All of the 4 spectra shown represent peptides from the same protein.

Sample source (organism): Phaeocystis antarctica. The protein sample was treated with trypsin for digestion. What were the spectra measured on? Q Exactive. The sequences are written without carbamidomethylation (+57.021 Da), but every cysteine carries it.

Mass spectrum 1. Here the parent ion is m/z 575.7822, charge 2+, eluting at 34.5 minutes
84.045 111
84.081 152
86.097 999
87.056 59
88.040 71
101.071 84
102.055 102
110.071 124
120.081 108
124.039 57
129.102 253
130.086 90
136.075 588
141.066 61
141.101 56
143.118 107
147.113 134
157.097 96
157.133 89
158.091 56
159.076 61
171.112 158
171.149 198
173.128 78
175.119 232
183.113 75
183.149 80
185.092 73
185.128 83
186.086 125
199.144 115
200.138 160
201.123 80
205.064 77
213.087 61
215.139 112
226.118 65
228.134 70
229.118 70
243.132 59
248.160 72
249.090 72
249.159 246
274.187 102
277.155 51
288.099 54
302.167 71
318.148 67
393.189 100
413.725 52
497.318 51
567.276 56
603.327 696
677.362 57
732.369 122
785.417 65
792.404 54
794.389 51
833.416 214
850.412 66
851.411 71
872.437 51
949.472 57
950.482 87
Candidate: LGM[+15.9949]TEPISMR, secure, 99%
Ion assignments:
  84.045 Imm-E-H2O
  86.097 Imm-L/I
  102.055 Imm-E
  143.118 a2
  158.091 y1-NH3
  171.112 b2
  175.119 y1
  302.167 y5^2
  318.148 b3
  393.189 y3
  603.327 y5
  732.369 y6
  833.416 y7

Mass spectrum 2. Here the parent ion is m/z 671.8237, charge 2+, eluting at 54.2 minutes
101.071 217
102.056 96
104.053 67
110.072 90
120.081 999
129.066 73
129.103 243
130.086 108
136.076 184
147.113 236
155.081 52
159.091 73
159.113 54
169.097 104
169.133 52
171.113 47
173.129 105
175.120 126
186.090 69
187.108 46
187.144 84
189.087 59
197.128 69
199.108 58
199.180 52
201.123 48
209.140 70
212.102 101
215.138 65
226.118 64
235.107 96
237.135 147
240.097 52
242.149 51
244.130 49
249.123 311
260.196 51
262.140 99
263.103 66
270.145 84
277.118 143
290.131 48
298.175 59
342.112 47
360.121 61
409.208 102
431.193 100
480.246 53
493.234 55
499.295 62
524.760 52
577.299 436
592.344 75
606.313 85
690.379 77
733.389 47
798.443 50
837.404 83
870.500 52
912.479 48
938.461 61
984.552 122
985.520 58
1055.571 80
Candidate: FEQTM[+15.9949]LPAFDK, secure, 99%
Ion assignments:
  101.071 Imm-Q
  102.056 Imm-E
  104.053 Imm-M
  120.081 Imm-F
  129.103 y1-H2O
  130.086 y1-NH3
  147.113 y1
  169.097 int. PA
  235.107 int. FD-CO
  244.130 y2-H2O
  249.123 a2
  262.140 y2
  263.103 int. FD
  277.118 b2
  409.208 y3
  431.193 int. PAFD
  480.246 y4
  524.760 y9-H2O^2
  577.299 y5
  690.379 y6
  938.461 y8

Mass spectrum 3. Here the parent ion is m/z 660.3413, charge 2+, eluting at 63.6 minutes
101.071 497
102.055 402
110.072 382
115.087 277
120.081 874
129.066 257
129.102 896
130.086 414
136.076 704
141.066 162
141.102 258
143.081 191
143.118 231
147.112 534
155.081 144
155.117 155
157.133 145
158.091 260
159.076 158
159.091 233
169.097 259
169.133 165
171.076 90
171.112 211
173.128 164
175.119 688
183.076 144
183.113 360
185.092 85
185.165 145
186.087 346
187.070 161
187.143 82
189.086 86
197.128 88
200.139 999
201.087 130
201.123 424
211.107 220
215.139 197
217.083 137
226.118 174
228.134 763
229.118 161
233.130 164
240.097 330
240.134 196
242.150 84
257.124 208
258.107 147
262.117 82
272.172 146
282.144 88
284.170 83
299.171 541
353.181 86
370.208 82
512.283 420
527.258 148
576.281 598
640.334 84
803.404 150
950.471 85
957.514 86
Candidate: NLAAFNLPGAM[+15.9949]GK, secure, 99%
Ion assignments:
  120.081 Imm-F
  129.102 y1-H2O
  130.086 y1-NH3
  147.112 y1
  200.139 a2
  211.107 b2-NH3
  226.118 int. PGA
  228.134 b2
  282.144 b3-NH3
  299.171 b3
  353.181 b4-NH3
  370.208 b4
  512.283 y6-CH4SO
  576.281 y6
  803.404 y8
  950.471 y9
  957.514 y10-CH4SO

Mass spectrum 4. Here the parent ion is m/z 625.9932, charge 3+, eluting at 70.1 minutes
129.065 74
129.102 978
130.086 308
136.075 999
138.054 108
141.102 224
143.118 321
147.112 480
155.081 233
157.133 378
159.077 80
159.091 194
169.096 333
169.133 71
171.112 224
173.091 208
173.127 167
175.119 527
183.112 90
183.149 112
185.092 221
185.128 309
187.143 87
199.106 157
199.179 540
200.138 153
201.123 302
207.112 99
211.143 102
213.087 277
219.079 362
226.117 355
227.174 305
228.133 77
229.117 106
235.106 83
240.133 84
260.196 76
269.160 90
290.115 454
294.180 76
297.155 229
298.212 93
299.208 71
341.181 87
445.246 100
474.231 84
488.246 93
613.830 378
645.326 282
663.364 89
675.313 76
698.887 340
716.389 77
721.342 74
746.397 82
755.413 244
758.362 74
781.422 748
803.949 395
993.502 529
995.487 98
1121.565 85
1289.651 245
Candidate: LLAM[+15.9949]AAPAGAPDPDKFFK, secure, 99%
Ion assignments:
  129.102 y1-H2O
  130.086 y1-NH3
  147.112 y1
  199.179 a2
  226.117 int. PAG
  227.174 b2
  240.133 int. AAP
  290.115 int. AM[+15.9949]A
  294.180 y2
  297.155 int. APAG
  298.212 b3
  341.181 int. PDK
  445.246 b4
  488.246 y8-H2O^2
  645.326 y12^2
  755.413 b8
  781.422 y6
  993.502 y8
  1121.565 y10
  1289.651 y12

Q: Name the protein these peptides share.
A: Uncharacterized protein (PANT1444_LOCUS3472, A0A7S0E3T2).

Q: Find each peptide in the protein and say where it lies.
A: LLAMAAPAGAPDPDKFFK (55-72), LGMTEPISMR (176-185), NLAAFNLPGAMGK (191-203), FEQTMLPAFDK (209-219).

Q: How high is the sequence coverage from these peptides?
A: Sequence coverage: 52/331 residues, 16%.